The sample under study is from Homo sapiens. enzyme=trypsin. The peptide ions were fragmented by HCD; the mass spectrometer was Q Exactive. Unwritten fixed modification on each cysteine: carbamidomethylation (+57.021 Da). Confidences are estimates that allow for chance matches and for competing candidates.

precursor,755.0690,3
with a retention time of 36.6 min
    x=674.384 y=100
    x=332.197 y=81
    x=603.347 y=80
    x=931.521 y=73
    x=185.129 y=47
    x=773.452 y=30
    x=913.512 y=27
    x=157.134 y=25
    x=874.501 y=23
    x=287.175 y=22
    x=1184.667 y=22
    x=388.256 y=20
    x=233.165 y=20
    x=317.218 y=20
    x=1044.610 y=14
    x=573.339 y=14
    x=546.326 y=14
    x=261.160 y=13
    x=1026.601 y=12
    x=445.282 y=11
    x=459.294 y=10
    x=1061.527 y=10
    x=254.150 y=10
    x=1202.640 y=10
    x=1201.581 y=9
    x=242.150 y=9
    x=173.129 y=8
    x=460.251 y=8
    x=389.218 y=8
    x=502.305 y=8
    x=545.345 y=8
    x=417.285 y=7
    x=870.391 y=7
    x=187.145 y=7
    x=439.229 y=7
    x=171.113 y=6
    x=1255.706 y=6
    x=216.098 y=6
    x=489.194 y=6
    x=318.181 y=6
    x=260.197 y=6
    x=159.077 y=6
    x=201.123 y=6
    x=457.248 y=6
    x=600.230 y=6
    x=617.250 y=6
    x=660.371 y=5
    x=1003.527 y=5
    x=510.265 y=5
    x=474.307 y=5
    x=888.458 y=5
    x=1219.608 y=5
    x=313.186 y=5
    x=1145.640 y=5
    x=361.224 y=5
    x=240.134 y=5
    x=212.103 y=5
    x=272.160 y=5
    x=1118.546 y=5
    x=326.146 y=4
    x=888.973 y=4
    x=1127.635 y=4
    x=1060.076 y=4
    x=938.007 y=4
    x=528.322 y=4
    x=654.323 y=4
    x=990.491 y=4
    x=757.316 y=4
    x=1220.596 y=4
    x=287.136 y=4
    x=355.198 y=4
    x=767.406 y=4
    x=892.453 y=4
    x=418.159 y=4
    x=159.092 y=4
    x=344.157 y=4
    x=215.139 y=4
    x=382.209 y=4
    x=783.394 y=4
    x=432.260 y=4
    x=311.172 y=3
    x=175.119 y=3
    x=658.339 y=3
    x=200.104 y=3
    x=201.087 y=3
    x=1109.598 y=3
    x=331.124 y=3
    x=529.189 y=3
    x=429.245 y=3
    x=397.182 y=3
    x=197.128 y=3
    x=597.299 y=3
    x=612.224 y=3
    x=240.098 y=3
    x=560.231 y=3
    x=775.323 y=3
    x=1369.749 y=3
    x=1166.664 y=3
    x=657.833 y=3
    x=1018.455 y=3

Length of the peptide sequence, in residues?
Number of residues: 25.

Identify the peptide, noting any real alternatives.
ALFLGASSENAGTLGTVAGSAAGLK
Probability: 99%

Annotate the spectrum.
a2	157.134
int. AS	159.077
int. LG	171.113
int. TV-CO	173.129
b2	185.129
int. TL-CO	187.145
int. TL-H2O	197.128
int. AAG	200.104
int. TV	201.123
int. TL	215.139
int. GAS	216.098
int. LF-CO	233.165
int. LGA	242.150
int. GTL-H2O	254.150
y2	260.197
int. LF	261.160
int. GTL	272.160
int. AGSA	287.136
int. AAGL	313.186
y3	317.218
int. FLG	318.181
int. SEN	331.124
b3	332.197
int. NAGT	344.157
y4	388.256
int. FLGA	389.218
a4	417.285
int. SSEN	418.159
y10-NH3++	429.245
b4	445.282
y5	459.294
a5	474.307
b5	502.305
a6	545.345
y6	546.326
b6	573.339
y7	603.347
b7	660.371
y8	674.384
y9	773.452
y10	874.501
y11-H2O	913.512
y11	931.521
b10	990.491
y12-H2O	1026.601
y12	1044.610
b11	1061.527
b12	1118.546
y13-H2O	1127.635
y14-H2O	1184.667
b13-H2O	1201.581
y15-H2O	1255.706
y16-H2O	1369.749

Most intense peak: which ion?
For m/z 674.384, the assignment is y8: the last 8 residues (AGSAAGLK), charge 1+.